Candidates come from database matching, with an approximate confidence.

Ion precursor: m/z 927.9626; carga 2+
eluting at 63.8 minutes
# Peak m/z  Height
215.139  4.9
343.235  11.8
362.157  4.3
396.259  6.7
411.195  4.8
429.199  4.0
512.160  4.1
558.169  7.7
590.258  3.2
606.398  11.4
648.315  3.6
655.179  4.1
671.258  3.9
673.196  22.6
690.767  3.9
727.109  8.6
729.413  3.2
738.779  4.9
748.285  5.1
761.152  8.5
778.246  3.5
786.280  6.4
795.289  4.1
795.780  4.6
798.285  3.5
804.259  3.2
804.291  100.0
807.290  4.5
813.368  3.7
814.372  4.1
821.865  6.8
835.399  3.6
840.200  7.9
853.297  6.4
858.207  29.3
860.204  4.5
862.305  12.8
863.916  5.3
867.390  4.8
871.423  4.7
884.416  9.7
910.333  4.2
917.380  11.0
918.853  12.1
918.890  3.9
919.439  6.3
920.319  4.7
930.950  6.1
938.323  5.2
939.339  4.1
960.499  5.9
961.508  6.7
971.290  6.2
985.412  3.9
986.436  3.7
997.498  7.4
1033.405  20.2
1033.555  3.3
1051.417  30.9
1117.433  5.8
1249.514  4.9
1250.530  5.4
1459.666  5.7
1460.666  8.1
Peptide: KGPIPLPDDDDSFDPVK 0.90
Monoisotopic mass: 1853.9047 Da; Intensity explained: 12%; Residues whose order the peaks leave open: P3-I4, P5-L6, P7-D14, P15-K17
Identified fragments: 343.24 y3 | 396.26 b4 | 606.40 b6 | 835.40 y15++ | 863.92 y16++ | 919.44 prec-NH3++ | 1249.51 y11 | 1459.67 y13 | 1460.67 y13 iso1

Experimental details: Origin (species): Adineta vaga. Recorded for this sample: material: whole animal soluble protein extract. Protease: trypsin. Acquisition instrument: timsTOF Pro.